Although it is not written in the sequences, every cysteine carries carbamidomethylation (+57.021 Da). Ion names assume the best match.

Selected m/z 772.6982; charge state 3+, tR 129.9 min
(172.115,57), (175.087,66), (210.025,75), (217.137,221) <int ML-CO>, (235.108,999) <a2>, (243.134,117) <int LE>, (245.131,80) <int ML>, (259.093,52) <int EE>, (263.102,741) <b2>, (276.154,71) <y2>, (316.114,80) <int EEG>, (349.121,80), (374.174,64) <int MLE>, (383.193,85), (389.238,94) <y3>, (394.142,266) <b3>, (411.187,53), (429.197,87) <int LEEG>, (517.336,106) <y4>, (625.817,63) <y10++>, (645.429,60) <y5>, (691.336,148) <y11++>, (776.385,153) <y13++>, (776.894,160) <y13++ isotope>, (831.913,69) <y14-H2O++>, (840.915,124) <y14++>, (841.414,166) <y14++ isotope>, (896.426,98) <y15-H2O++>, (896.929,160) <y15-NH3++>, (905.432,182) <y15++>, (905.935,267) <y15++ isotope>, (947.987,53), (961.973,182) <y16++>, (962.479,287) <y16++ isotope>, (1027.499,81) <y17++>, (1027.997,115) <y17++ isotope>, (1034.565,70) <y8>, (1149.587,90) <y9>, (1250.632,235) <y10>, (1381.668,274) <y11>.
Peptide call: DFMLEEGIMTDEEMKKLEK (0.99)
PTMs: none | Formula: C99H162N22O35S3 | Intensity explained: 93%

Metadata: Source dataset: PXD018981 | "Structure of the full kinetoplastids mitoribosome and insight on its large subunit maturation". The study's record names Leishmania tarentolae and Trypanosoma cruzi cruzi. Proteolysis was carried out with trypsin. Mass spectrometer used: Q Exactive.